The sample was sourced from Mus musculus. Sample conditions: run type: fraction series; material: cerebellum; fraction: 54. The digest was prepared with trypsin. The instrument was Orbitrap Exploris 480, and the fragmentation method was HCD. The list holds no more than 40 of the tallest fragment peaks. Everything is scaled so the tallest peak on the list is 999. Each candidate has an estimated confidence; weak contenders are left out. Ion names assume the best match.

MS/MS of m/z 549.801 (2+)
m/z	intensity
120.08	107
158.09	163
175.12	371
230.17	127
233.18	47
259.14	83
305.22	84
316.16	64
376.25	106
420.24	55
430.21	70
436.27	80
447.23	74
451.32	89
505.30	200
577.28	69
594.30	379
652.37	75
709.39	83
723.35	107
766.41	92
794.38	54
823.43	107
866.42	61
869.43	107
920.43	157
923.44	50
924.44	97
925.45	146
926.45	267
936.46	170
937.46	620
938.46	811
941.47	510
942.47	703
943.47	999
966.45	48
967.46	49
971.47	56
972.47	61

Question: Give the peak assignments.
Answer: y1 +R (175.12); y5 (447.23); y6 +F (594.30); y7 +E (723.35); b1 +[TMTpro]-A (376.25); b2 +E (505.30); b3 +F (652.37); b4 +G (709.39); b5 +G (766.41); b6 +G (823.43); y1-NH3 (158.09); y2-NH3 (259.14); y3-NH3 (316.16); y5-NH3 (430.21); y6-NH3 (577.28); immonium F (120.08); intact tag (305.22)

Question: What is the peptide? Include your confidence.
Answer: [TMTpro]-AEFGGGTR
Reliability: 99%
Next best: nothing close

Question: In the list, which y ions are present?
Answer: y1, y5, y6 and y7.

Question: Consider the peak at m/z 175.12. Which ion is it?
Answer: The m/z 175.12 peak is y1, meaning the last residue (R), charge 1+.

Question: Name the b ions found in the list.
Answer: b1, b2, b3, b4, b5 and b6.

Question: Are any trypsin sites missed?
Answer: Zero.